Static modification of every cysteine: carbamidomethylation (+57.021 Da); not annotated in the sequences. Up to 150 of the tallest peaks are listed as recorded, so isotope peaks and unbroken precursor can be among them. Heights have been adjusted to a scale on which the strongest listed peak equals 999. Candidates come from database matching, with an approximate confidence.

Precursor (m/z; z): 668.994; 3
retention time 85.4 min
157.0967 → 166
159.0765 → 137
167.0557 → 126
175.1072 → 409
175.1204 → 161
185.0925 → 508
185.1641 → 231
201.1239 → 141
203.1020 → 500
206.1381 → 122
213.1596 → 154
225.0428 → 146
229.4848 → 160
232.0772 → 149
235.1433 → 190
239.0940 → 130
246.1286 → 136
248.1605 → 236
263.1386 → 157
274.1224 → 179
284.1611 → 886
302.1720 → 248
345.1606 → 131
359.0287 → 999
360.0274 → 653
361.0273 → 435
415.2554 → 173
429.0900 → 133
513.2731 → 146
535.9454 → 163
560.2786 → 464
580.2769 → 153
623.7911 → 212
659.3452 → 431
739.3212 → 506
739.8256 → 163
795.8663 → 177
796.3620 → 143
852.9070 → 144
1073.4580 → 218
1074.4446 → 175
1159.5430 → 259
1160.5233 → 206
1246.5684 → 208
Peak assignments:
y2: 248.1605
y10: 1159.5430
y10²⁺: 580.2769
y11: 1246.5684
y11²⁺: 623.7911
y13²⁺: 739.3212
y14²⁺: 795.8663
b2: 203.1020
b3: 302.1720
b4: 415.2554
b2-H2O: 185.0925
b3-H2O: 284.1611
a2: 175.1072
internal-AS: 159.0765
internal-VI-CO: 185.1641
internal-TV: 201.1239
internal-VI: 213.1596
internal-CA: 232.0772
internal-IC-CO: 246.1286
internal-IC: 274.1224
internal-ICA: 345.1606
y13²⁺+i: 739.8256
y14²⁺+i: 796.3620
Best candidate: TTVIICASPSHFNEAETK
How sure: 0.90
Mods: only the fixed ones | Formula: C86H137N23O30S | Calculated mass: 2003.9622 Da | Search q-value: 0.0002 | From protein: Kinesin heavy chain (unc-116, P34540) | Residues: 300-317 | Observed mass: 2003.960 Da

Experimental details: The analysed material came from Caenorhabditis elegans. Sample details: material: whole animals, neuronal proteins labelled by TurboID; genotype: pkc-1(nj3) loss of function; pan-neuronal TurboID; time: young adult; extract: streptavidin-enriched proteins, total peptides. Protein cleavage by trypsin. Which instrument and fragmentation? Q Exactive HF and HCD.